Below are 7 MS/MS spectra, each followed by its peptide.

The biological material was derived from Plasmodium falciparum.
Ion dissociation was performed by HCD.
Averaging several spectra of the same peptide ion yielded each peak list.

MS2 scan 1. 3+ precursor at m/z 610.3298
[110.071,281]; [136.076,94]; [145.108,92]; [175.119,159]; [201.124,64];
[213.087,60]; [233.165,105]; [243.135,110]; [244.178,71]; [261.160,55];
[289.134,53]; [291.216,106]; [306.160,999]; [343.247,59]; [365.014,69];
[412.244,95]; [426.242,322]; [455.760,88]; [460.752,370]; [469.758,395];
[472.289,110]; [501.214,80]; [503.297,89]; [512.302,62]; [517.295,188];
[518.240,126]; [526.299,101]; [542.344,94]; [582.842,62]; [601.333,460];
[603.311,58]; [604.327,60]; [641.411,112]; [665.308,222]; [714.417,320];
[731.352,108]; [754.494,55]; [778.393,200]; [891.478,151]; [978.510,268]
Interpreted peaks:
110.071  imm H
145.108  tag ion
175.119  y1
201.124  internal SL
213.087  internal PD
233.165  internal IF-CO
243.135  internal EL
244.178  b1
261.160  internal IF
289.134  y2-NH3
306.160  y2
343.247  b2
426.242  b6 2+
460.752  b7-H2O 2+
469.758  b7 2+
472.289  b3
501.214  y4-NH3
517.295  b8-H2O 2+
518.240  y4
526.299  b8 2+
582.842  b9 2+
601.333  b4
604.327  precursor-H2O 3+
665.308  y5
714.417  b5
778.393  y6
891.478  y7
978.510  y8
Match: (+144.10)-VVEELHSLIFPDMR
Confidence in the match: 99%
Could also be: none in contention

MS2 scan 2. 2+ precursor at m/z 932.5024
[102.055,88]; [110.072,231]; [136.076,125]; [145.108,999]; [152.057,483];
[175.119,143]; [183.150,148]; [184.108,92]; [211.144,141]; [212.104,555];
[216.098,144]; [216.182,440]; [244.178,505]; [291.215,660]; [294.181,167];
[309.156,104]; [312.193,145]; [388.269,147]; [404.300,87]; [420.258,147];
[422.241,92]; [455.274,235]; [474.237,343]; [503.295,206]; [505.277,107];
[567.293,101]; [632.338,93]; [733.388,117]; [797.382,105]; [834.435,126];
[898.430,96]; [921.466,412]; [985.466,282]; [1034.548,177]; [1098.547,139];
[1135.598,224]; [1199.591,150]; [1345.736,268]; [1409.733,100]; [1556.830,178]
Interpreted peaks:
102.055  imm E
145.108  tag ion
216.182  a1
244.178  b1
291.215  y1
294.181  internal PLT-H2O
309.156  internal PNP
312.193  internal PLT
420.258  y2
422.241  internal PNPL
455.274  b3
503.295  y3-CH4SO
567.293  y3
632.338  y4-CH4SO
733.388  y5-CH4SO
797.382  y5
834.435  y6-CH4SO
898.430  y6
921.466  y7-CH4SO
985.466  y7
1034.548  y8-CH4SO
1098.547  y8
1135.598  y9-CH4SO
1199.591  y9
1345.736  y11-CH4SO
1409.733  y11
1556.830  y13-CH4SO
Match: (+144.10)-VPNPLTISTTEM(+15.99)EK(+144.10)
Confidence in the match: 99%
Could also be: none in contention

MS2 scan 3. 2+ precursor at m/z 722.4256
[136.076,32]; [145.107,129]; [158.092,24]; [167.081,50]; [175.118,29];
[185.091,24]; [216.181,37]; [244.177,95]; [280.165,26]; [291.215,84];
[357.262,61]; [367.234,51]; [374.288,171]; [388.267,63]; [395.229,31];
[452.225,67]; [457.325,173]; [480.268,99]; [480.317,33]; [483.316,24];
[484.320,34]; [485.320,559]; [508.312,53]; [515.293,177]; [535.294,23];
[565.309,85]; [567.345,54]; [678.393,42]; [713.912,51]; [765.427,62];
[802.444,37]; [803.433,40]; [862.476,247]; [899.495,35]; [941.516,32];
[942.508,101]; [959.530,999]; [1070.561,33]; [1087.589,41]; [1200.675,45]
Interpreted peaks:
136.076  imm Y
145.107  tag ion
158.092  y1-NH3
167.081  internal PS-H2O
175.118  y1
185.091  internal PS
216.181  a1
244.177  b1
357.262  b2
395.229  internal PPSI
452.225  y4
457.325  a3
480.268  y9 2+
485.320  b3
508.312  internal PPSIL
535.294  y10-H2O 2+
565.309  y5
678.393  y6
713.912  precursor-NH3 2+
765.427  y7
862.476  y8
941.516  y9-H2O
942.508  y9-NH3
959.530  y9
1070.561  y10-NH3
1087.589  y10
1200.675  y11
Match: (+144.10)-VLQPPSILYGGR
Confidence in the match: 99%
Could also be: none in contention

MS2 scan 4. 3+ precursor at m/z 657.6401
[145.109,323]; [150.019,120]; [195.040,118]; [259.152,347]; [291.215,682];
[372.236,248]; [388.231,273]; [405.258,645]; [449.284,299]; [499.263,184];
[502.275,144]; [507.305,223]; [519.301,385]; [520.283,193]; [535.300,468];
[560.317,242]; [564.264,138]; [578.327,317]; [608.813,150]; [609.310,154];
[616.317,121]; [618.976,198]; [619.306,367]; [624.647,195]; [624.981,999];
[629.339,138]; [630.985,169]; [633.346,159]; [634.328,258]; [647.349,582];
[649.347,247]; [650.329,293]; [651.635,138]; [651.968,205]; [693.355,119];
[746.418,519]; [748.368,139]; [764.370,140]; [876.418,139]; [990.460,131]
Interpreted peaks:
145.109  tag ion
291.215  y1
449.284  y3
499.263  b8 2+
560.317  y4-H2O
564.264  y9-H3PO4 2+
578.327  y4
624.981  precursor-H3PO4 3+
629.339  b5-H2O
647.349  b5
651.635  precursor-H2O 3+
651.968  precursor-NH3 3+
693.355  y5
746.418  b6
876.418  y7-H3PO4
990.460  y8-H3PO4
Match: (+144.10)-TSVTNVHNS(+79.97)NDEGTK(+144.10)
Confidence in the match: 99%
Could also be: none in contention

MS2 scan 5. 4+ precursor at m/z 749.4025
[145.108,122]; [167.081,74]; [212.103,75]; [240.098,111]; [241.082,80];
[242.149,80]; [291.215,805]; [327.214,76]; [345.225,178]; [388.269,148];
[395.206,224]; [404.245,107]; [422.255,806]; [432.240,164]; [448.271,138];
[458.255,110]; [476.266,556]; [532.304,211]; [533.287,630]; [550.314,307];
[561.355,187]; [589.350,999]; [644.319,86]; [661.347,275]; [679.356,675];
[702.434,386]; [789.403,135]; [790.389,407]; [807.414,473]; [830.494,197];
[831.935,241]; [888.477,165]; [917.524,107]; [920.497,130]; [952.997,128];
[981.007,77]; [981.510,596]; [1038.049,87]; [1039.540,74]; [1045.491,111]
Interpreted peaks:
145.108  tag ion
242.149  internal LQ
291.215  y1
327.214  b2-H2O
345.225  b2
395.206  y5-H2O 2+
404.245  y2-H2O
422.255  y2
448.271  a3
458.255  b3-H2O
476.266  b3
532.304  y3-H2O
533.287  y3-NH3
550.314  y3
561.355  a4
589.350  b4
661.347  y4-H2O
679.356  y4
702.434  b5
789.403  y5-H2O
790.389  y5-NH3
807.414  y5
830.494  b6
831.935  b13 2+
888.477  b14 2+
917.524  b7
920.497  y6
952.997  b15 2+
981.510  b16 2+
1038.049  b17 2+
1039.540  y16 2+
Match: (+144.10)-VTMILQSPSFREELEGLIQEQMK(+144.10)
Confidence in the match: 99%
Could also be: none in contention

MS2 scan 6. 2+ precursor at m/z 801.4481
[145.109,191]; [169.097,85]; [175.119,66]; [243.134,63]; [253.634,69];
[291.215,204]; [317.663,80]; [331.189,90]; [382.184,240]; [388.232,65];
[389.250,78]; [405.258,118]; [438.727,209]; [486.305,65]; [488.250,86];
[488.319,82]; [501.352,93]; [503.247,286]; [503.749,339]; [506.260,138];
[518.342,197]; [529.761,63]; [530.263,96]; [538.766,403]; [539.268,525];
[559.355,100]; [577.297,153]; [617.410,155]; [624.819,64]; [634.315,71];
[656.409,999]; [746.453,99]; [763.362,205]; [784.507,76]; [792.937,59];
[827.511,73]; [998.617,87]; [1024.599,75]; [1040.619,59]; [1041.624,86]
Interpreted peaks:
145.109  tag ion
291.215  y1
331.189  b1
388.232  y2-NH3
405.258  y2
518.342  y3
617.410  y4
746.453  y5
792.937  precursor-NH3 2+
827.511  y6-H2O
Match: (+144.10)-WPNNTVEVLNK(+144.10)
Confidence in the match: 99%
Could also be: none in contention

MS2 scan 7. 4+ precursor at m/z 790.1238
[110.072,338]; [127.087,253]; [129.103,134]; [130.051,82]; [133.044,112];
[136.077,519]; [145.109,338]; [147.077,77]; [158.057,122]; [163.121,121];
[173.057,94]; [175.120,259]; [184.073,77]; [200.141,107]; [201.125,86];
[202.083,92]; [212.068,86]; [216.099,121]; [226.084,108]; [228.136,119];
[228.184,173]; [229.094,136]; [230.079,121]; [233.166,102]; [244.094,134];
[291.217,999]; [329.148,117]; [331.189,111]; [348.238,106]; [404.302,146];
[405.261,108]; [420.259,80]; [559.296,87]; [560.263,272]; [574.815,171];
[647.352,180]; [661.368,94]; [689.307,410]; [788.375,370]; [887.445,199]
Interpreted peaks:
133.044  imm C(cam)
145.109  tag ion
175.120  y1
331.189  b1
560.263  b3
574.815  y9 2+
647.352  y6
689.307  b4
788.375  b5
887.445  b6
Match: (+144.10)-WNDEVVFIC(+57.02)TNENEDK(+144.10)NDSANSLR
Confidence in the match: 90%
Could also be: none in contention